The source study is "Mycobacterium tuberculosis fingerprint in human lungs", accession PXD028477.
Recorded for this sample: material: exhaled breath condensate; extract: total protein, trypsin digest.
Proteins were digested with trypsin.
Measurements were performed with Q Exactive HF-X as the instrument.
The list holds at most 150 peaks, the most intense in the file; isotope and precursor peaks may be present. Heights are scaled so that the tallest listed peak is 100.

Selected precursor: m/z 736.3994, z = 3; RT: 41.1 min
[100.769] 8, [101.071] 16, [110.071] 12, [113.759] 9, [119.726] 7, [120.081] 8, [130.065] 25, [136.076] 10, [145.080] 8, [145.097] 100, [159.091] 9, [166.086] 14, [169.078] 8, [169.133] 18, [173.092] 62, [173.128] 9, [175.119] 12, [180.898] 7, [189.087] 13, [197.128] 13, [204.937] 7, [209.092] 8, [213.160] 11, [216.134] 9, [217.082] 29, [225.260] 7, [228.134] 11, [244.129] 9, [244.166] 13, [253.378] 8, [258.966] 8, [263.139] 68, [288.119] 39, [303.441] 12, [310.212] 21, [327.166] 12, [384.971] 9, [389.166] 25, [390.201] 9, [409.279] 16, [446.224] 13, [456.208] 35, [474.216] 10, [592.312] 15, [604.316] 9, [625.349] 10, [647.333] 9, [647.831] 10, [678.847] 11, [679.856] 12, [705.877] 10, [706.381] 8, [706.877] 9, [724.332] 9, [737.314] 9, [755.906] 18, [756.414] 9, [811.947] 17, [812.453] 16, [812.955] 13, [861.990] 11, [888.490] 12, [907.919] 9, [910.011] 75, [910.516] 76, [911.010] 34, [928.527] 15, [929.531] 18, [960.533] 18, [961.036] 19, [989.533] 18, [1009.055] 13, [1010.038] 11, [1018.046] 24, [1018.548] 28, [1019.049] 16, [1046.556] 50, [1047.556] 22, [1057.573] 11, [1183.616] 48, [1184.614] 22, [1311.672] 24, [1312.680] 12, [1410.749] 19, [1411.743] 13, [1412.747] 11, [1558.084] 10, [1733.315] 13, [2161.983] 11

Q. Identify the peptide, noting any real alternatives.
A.
- TADTPVLVVQHGTTAAQQTLR | 99%

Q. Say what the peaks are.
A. 101.07 Imm-Q, 110.07 Imm-H, 145.10 a2, 169.13 internal-PV-CO, 173.09 b2, 175.12 y1, 189.09 internal-DT-CO, 197.13 internal-PV, 213.16 internal-VL, 217.08 internal-DT, 228.13 internal-VQ, 244.13 internal-TAA, 288.12 b3, 310.21 internal-PVL, 389.17 b4, 409.28 internal-PVLV, 592.31 y11^2, 647.33 y12-H2O^2, 647.83 y12-NH3^2, 705.88 y13^2, 706.38 y13^2 M+1, 706.88 y13^2 M+2, 811.95 y15^2, 812.45 y15^2 M+1, 812.96 y15^2 M+2, 888.49 y8, 910.01 y17^2, 910.52 y17^2 M+1, 911.01 y17^2 M+2, 960.53 y18^2, 961.04 y18^2 M+1, 989.53 y9, 1009.06 y19-H2O^2, 1018.05 y19^2, 1018.55 y19^2 M+1, 1019.05 y19^2 M+2, 1046.56 y10, 1047.56 y10 M+1, 1183.62 y11, 1184.61 y11 M+1, 1311.67 y12, 1312.68 y12 M+1, 1410.75 y13, 1411.74 y13 M+1, 1412.75 y13 M+2